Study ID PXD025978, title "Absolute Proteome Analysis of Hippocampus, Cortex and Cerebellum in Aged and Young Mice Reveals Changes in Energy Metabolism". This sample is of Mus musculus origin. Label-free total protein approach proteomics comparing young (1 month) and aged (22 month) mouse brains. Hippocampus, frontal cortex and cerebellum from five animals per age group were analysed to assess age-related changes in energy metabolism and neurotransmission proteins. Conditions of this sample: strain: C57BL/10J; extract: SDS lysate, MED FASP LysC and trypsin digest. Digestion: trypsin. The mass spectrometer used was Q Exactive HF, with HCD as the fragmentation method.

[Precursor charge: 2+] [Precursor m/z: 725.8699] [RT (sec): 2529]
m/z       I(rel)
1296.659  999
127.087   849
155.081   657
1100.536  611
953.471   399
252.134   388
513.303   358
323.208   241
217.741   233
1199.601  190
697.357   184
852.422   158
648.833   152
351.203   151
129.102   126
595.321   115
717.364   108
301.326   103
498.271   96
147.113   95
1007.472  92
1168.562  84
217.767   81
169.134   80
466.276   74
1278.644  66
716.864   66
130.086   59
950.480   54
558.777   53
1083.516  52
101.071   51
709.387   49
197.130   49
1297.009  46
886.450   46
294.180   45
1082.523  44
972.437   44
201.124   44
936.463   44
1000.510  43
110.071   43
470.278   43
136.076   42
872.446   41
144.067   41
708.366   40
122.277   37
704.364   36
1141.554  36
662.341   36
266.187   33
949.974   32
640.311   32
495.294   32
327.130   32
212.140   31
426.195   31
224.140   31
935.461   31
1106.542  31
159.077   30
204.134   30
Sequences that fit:
1. GPPVFTQEERYK, 0.99
Monoisotopic mass: 1449.7252 Da; Mass error: +0.0 ppm; Explained intensity: 76%; Backbone bonds with an ion: 10 of 11; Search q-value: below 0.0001; Order taken from the database: Q7-E8
Ion assignments: {"y10": 1296.66, "a2": 127.09, "b2": 155.08, "y8": 1100.54, "y7": 953.47, "b3": 252.13, "a4": 323.21, "y9": 1199.60, "y11^2+": 697.36, "y6": 852.42, "y10^2+": 648.83, "b4": 351.20, "y1-H2O": 129.10, "y4": 595.32, "p-H2O^2+ 13C": 717.36, "b5": 498.27, "y1": 147.11, "internal PV-CO": 169.13, "y3": 466.28, "y10-H2O": 1278.64, "p-H2O^2+": 716.86, "y1-NH3": 130.09, "y8-NH3": 1083.52, "Imm-Q": 101.07, "internal PV": 197.13, "internal PPV": 294.18, "y8-H2O": 1082.52, "a5": 470.28, "Imm-Y": 136.08, "b10": 1141.55, "a3": 224.14, "y7-H2O": 935.46}